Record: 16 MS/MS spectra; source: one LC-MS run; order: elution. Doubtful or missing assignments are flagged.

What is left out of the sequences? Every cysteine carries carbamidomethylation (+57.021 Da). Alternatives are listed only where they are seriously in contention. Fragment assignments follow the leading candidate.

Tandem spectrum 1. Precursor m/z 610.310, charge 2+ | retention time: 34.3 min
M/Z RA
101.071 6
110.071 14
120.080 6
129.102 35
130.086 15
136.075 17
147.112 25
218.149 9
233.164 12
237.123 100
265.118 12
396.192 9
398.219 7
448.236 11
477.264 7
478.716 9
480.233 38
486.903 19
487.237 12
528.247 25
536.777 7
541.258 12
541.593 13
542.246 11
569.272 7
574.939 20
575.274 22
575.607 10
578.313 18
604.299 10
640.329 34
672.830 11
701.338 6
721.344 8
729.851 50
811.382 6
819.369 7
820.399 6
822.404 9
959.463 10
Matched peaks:
110.071 → H immonium
120.080 → F immonium
129.102 → y1-H2O
130.086 → y1-NH3
147.112 → y1
233.164 → a2
398.219 → b3
448.236 → y8-CH4SO^2+
480.233 → y8^2+
536.777 → y9^2+
578.313 → p-CH4SO^2+
822.404 → y7
959.463 → y8
Candidate: FLHDEM(ox)GVKK (90%)
Residues whose order the peaks leave open: D4-K9

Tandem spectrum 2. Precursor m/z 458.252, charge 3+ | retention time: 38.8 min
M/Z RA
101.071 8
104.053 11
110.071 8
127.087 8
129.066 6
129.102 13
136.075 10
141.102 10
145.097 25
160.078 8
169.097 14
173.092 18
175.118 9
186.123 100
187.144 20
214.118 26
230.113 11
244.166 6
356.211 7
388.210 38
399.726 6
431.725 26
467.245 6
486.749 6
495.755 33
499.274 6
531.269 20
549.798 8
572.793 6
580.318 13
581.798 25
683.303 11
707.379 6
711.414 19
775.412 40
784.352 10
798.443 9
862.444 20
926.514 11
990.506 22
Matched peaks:
110.071 → H immonium
129.102 → y1-H2O
186.123 → a3
214.118 → b3
244.166 → y2
580.318 → y10^2+
Candidate: GGVGHDLSHIRPK (60%)

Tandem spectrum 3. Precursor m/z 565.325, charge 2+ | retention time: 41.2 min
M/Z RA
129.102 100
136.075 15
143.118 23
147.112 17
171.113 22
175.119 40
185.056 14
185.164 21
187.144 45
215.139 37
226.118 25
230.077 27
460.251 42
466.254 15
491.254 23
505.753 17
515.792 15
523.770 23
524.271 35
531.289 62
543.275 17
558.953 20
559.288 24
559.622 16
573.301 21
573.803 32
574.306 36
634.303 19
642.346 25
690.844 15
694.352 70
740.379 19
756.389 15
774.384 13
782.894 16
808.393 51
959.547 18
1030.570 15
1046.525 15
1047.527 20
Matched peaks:
129.102 → y1-H2O
143.118 → a2
147.112 → y1
171.113 → b2
515.792 → y9^2+
959.547 → y8
1030.570 → y9
Candidate: VAEEEIALKK (90%)
Residues whose order the peaks leave open: E3-K9
Probably co-isolated: KGEDIVNKNYAAVDR (3+, m/z 564.63): y1 175.119, y4 460.251, y5 531.289, b5 543.275, b6 642.346, y6 694.352, b7 756.389, y7 808.393

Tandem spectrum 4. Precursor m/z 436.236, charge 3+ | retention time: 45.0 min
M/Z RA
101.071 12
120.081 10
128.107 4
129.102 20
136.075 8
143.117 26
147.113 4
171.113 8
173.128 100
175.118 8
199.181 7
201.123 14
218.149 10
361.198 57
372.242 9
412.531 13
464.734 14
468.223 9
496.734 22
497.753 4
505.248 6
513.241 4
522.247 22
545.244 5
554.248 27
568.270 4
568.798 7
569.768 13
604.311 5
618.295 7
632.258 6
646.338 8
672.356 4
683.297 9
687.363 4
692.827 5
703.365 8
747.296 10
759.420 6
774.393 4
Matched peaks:
129.102 → y1-H2O
136.075 → Y immonium
143.117 → a2
147.113 → y1
171.113 → b2
201.123 → y2-NH3
218.149 → y2
568.798 → y11^2+
703.365 → y7
Candidate: GIAAYKAEGIDAK (45%); or GLAAYKAEGIDAK (45%)
Leucine and isoleucine cannot be told apart here.

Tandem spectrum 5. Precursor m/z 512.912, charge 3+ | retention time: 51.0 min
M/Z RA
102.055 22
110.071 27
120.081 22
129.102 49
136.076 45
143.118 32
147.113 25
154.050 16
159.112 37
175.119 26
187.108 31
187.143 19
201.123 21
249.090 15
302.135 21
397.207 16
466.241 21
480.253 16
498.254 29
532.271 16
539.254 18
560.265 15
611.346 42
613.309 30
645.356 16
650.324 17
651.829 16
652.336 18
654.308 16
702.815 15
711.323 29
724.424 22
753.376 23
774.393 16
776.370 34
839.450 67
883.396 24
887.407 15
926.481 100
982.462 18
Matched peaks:
102.055 → E immonium
175.119 → y1
532.271 → y4
645.356 → y5
651.829 → y11^2+
652.336 → y11^2+ 13C
774.393 → y6
Candidate: SM(ox)EVDGKEIEIDR (90%)
Residues whose order the peaks leave open: S1-M2, E3-K7, E10-D12
Probably co-isolated: VSDIITYSK (2+, m/z 513.28): y1 147.113, b2 187.108, b3 302.135, y3 397.207, y4 498.254, y6 724.424, y7 839.450, y8 926.481

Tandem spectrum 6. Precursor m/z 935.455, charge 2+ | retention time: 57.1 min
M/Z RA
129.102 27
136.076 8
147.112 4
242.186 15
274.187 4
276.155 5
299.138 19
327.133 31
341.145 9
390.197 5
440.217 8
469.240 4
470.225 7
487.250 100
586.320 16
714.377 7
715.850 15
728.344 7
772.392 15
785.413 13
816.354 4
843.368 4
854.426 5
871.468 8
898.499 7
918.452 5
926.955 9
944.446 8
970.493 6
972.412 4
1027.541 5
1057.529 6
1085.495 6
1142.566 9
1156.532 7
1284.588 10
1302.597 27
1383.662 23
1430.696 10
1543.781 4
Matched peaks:
129.102 → y1-H2O
136.076 → Y immonium
147.112 → y1
242.186 → int(LK)
276.155 → y2
299.138 → a2
327.133 → b2
341.145 → int(PNE)
390.197 → y3
440.217 → b3
469.240 → y4-H2O
470.225 → y4-NH3
487.250 → y4
586.320 → y5
714.377 → y6
715.850 → y12^2+
728.344 → b5
772.392 → y13^2+
785.413 → y7
843.368 → b6
898.499 → y8
972.412 → b7
1027.541 → y9
1085.495 → b8
1142.566 → y10
1156.532 → b9
1284.588 → b10
1302.597 → y11
1383.662 → b11
1430.696 → y12
1543.781 → y13
Candidate: YYLKCDELAQVPNEK (99%)
Residues whose order the peaks leave open: none

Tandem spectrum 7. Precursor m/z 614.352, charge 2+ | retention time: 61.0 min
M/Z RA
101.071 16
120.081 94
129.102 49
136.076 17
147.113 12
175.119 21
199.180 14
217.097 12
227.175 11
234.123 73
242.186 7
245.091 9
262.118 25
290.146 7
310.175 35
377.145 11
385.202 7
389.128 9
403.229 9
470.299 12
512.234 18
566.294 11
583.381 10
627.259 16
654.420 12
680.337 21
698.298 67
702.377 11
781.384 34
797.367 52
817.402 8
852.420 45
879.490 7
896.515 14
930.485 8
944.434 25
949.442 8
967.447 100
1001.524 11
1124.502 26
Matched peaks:
129.102 → y1-H2O
147.113 → y1
199.180 → a2
227.175 → b2
702.377 → y7
817.402 → y8
930.485 → y9
1001.524 → y10
Candidate: ILAIDPTNATAK (90%)
Residues whose order the peaks leave open: P6-A11
Probably co-isolated: NFDATNYIDR (2+, m/z 614.78): y1 175.119, b2 262.118, y2 290.146, b3 377.145, y3 403.229, y4 566.294, y5 680.337, y6 781.384, y7 852.420, y8 967.447

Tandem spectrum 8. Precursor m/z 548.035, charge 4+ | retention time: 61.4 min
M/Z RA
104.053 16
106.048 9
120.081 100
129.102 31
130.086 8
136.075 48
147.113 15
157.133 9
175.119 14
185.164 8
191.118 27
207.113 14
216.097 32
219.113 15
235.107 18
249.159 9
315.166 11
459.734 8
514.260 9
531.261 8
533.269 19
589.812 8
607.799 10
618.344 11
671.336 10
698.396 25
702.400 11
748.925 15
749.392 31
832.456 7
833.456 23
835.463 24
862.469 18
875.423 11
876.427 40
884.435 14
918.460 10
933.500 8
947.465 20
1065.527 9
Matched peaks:
120.081 → F immonium
129.102 → y1-H2O
130.086 → y1-NH3
136.075 → Y immonium
147.113 → y1
459.734 → y8^2+
533.269 → y9^2+
589.812 → y10^2+
671.336 → y11^2+
918.460 → y8
1065.527 → y9
Candidate: LDKISYQYIFSDKNNNVK (90%)
Residues whose order the peaks leave open: L1-Q7, S11-V17

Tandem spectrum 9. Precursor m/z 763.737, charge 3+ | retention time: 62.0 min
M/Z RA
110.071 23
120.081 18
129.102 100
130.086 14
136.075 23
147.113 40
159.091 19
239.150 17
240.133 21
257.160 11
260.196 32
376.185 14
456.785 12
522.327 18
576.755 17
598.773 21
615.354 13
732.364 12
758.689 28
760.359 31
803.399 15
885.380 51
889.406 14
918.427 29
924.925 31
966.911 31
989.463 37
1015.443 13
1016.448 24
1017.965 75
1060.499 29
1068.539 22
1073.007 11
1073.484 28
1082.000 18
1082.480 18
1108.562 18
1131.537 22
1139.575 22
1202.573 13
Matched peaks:
120.081 → F immonium
129.102 → y1-H2O
130.086 → y1-NH3
147.113 → y1
615.354 → b11^2+
732.364 → y7
803.399 → y8
918.427 → y9
989.463 → y10
1060.499 → y11
1131.537 → y12
1202.573 → y13
Candidate: IRIDKNSIFAAAADANSNQAAK (90%)
Residues whose order the peaks leave open: I1-F9, N16-A21
Probably co-isolated: KQWAEENEHACSLADYVIK (3+, m/z 764.36): b2 257.160, y2 260.196, y4 522.327, b8 1015.443, y9 1068.539, y10 1139.575

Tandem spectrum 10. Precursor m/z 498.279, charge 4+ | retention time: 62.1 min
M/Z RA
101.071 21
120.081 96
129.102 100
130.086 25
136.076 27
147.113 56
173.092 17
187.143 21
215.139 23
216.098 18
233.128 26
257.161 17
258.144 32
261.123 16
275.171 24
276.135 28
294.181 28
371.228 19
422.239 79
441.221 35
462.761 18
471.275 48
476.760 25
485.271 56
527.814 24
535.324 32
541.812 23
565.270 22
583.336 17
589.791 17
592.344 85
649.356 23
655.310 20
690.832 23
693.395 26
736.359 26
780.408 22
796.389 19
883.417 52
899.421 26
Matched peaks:
101.071 → Q immonium
120.081 → F immonium
129.102 → y1-H2O
130.086 → y1-NH3
147.113 → y1
187.143 → int(LT-CO)
215.139 → int(LT)
216.098 → int(TN)
257.161 → y2-H2O
258.144 → b2
275.171 → y2
276.135 → int(FQ)
371.228 → b3
422.239 → y3
476.760 → b8-NH3^2+
485.271 → b8^2+
535.324 → y4
541.812 → b9^2+
583.336 → b10-H2O^2+
592.344 → y5
649.356 → b11^2+
693.395 → y6
Candidate: KELKDQNILTNTGLFQK (99%)
Residues whose order the peaks leave open: K1-E2, K4-I8, T10-N11

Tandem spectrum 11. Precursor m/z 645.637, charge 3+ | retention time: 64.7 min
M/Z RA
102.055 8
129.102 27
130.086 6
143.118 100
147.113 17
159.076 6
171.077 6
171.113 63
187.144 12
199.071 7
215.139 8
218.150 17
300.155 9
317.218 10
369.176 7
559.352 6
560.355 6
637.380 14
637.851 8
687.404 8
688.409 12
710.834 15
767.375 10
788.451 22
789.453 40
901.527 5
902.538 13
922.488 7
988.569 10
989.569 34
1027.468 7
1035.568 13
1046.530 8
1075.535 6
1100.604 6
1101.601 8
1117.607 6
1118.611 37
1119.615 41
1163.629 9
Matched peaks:
102.055 → E immonium
159.076 → b2
710.834 → y13^2+
767.375 → y14^2+
Candidate: TGDQICTLGHEFGSVTGR (60%)
Probably co-isolated: AVESLTQELVAK (2+, m/z 644.36): y1 147.113, b2 171.113, y2 218.150, b3 300.155, y3 317.218, y6 687.404, y7 788.451, y9 988.569, y10 1117.607

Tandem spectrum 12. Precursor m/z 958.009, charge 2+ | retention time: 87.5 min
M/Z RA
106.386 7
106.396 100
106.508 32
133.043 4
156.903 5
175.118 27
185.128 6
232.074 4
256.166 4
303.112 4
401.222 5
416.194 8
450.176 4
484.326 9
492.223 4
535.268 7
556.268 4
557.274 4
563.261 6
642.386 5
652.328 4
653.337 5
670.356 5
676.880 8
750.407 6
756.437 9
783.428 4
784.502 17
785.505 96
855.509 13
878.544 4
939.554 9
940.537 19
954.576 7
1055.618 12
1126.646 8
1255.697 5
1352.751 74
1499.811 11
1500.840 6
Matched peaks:
133.043 → C(cam) immonium
175.118 → y1
185.128 → b2
256.166 → b3
303.112 → int(AAC)
416.194 → b4
450.176 → int(AACF)
484.326 → y4
535.268 → a5
563.261 → b5
642.386 → y6
676.880 → y13^2+
750.407 → y14^2+
756.437 → y7
855.509 → y8
954.576 → y9
1055.618 → y10
1126.646 → y11
1255.697 → y12
1352.751 → y13
1499.811 → y14
Candidate: LAACFPEATVVNGTPVIR (99%)
Residues whose order the peaks leave open: L1-A2, G13-T14, P15-I17

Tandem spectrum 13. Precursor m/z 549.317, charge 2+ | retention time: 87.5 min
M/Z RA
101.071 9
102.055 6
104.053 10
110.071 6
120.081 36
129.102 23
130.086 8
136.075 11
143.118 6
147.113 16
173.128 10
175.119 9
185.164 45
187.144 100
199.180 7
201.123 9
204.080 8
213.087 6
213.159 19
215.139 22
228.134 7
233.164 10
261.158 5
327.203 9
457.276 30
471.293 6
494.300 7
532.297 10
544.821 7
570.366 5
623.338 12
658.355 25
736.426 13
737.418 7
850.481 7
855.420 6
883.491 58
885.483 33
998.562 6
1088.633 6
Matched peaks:
102.055 → E immonium
120.081 → F immonium
129.102 → y1-H2O
130.086 → y1-NH3
147.113 → y1
187.144 → a2
215.139 → b2
233.164 → int(IF-CO)
261.158 → int(IF)
457.276 → b4-H2O
494.300 → y4
623.338 → y5
736.426 → y6
883.491 → y7
Candidate: TIFLETFVK (99%)
Residues whose order the peaks leave open: T1-I2, T6-V8
Probably co-isolated: VLNLPWVEK (2+, m/z 549.32): b2 213.159, b3 327.203, y5 658.355, y7 885.483, y8 998.562

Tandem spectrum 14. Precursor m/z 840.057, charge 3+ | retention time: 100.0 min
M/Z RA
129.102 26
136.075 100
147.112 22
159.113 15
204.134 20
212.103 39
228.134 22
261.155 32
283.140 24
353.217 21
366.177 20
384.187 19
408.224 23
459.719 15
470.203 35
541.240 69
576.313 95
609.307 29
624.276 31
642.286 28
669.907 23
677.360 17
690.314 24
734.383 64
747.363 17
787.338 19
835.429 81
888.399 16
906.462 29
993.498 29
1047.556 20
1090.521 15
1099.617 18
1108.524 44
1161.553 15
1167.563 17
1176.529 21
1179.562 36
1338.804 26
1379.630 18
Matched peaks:
129.102 → y1-H2O
136.075 → Y immonium
147.112 → y1
212.103 → int(PN)
261.155 → y2
283.140 → int(PNA)
384.187 → int(PNAT)
408.224 → y3
470.203 → b4
541.240 → b5
576.313 → y5
624.276 → b6-H2O
642.286 → b6
677.360 → y6
734.383 → y7
787.338 → b7-H2O
835.429 → y8
906.462 → y9
993.498 → y10
1090.521 → y11-H2O
1108.524 → y11
1161.553 → y12-H2O
1176.529 → b11
1179.562 → y12
Candidate: (pyro)-QFPNATYTVNGYADSATGTPAFNK (99%)
Residues whose order the peaks leave open: Q1-N4, Y7-G11, P20-A21

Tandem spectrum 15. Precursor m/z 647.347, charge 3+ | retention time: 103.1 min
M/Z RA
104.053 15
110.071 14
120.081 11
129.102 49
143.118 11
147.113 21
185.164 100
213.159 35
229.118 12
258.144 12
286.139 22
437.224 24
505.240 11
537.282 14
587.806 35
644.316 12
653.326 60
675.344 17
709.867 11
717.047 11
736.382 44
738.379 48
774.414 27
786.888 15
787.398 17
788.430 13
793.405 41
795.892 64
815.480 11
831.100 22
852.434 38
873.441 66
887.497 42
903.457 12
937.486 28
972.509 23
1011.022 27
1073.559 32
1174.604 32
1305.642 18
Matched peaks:
129.102 → y1-H2O
147.113 → y1
229.118 → b2
815.480 → y7
Candidate: VELQNAANGEVVNVGWIK (60%)
Probably co-isolated: VLNDKFGILDGLMTTVHSTTATQK (4+, m/z 648.34): b2 213.159, y7 736.382, b7 774.414, y8 873.441, b8 887.497, y9 972.509, y10 1073.559, y11 1174.604, y12 1305.642

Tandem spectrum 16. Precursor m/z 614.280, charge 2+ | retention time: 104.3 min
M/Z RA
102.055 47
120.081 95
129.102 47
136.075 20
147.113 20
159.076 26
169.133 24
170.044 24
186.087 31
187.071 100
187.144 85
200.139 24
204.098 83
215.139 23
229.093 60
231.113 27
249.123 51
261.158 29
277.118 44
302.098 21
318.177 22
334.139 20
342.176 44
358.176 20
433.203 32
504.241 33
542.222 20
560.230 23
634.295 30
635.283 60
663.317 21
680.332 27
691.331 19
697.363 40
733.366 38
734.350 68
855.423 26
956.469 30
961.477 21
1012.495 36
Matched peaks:
102.055 → a1
120.081 → F immonium
186.087 → y2-H2O
187.071 → y2-NH3
204.098 → y2
249.123 → a2
277.118 → b2
334.139 → int(FGE)
358.176 → b3-H2O
560.230 → b5-H2O
691.331 → b6
Candidate: EFVDSLFGENA (90%)
Residues whose order the peaks leave open: E1-F2, V3-L6, F7-E9, N10-A11
Probably co-isolated: NNLLGNALANIVMANGNK (3+, m/z 614.33): y1 147.113, b2 229.093, y2 261.158, y3 318.177, b3 342.176, y6 634.295, b7 697.363, y7 733.366

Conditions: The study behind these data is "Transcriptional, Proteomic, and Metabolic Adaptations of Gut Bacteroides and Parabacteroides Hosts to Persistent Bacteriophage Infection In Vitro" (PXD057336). The digesting enzyme was trypsin. The peptide ions were fragmented by HCD; the mass spectrometer was Orbitrap Exploris 480.